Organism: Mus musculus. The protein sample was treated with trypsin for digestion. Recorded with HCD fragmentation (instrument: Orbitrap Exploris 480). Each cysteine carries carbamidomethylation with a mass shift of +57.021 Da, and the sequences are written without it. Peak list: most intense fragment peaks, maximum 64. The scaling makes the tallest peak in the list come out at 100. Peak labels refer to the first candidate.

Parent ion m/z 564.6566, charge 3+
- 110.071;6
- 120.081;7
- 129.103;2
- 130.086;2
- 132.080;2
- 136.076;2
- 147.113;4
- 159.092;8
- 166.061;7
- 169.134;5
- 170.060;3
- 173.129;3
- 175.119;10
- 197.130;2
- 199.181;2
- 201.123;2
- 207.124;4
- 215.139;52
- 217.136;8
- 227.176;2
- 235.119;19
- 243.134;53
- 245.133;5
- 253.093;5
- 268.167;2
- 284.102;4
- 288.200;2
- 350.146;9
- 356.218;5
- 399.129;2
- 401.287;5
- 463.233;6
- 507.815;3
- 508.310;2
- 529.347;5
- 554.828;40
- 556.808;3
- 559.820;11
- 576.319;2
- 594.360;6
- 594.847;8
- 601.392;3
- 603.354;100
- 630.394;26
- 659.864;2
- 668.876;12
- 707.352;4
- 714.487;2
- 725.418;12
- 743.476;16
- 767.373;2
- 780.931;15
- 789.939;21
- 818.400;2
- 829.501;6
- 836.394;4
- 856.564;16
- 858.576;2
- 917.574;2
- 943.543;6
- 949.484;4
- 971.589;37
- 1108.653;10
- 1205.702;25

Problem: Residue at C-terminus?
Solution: Arginine, R.

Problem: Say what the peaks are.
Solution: immonium H 110.07, y1 175.12, int(LI-CO) 199.18, int(PH-CO) 207.12, a2 215.14, int(LM-CO) 217.14, int(LI) 227.18, int(PH) 235.12, b2 243.13, int(LM) 245.13, int(HD) 253.09, y2 288.20, int(PHD) 350.15, b3 356.22, y3 401.29, int(PHDL) 463.23, y4 529.35, y9++ 554.83, int(PHDLI) 576.32, y10-NH3++ 594.85, y10++ 603.35, y5 630.39, y11-H2O++ 659.86, y11++ 668.88, y12++ 725.42, y6 743.48, y13-H2O++ 780.93, y13++ 789.94, b7 836.39, y7 856.56, b8 949.48, y8 971.59, y9 1108.65, y10 1205.70

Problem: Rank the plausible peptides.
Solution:
  IELMPHDLITQLLR (prob. 99%)

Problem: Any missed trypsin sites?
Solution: Missed sites: 0.